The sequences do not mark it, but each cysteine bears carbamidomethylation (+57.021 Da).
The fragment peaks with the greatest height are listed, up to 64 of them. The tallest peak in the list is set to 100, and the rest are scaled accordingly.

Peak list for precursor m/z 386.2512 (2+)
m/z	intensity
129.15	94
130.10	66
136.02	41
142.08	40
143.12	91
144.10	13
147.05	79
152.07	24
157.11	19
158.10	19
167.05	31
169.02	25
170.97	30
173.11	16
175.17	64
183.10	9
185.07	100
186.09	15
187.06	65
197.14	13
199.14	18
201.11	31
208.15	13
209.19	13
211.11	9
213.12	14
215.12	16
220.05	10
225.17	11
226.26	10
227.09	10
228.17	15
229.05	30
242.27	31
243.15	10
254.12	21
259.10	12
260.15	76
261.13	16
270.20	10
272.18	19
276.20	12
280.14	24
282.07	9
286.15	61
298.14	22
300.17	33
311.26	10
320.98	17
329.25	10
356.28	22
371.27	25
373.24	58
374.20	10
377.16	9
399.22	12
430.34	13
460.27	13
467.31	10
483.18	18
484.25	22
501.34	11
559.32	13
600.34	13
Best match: IVEGILK
Chance of being right: 60%
Not ruled out: LTPSILK - 30%
The evidence is split between these peptides.
Interpreted peaks (first sequence):
185.07	a2
129.15	y1-H2O
147.05	y1
260.15	y2
373.24	y3
213.12	b2
430.34	y4
559.32	y5
399.22	b4
374.20	y3 M+1
377.16	p-H2O 2+

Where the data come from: Source organism: Rattus norvegicus. The sample: material: cortical neuron lysate; time: 7 days in vitro; extract: GST-14-3-3 epsilon pull-down. Enzyme used for proteolysis: trypsin. The mass spectrometer was Orbitrap Fusion. The fragment scans are low resolution (about ±0.5 m/z).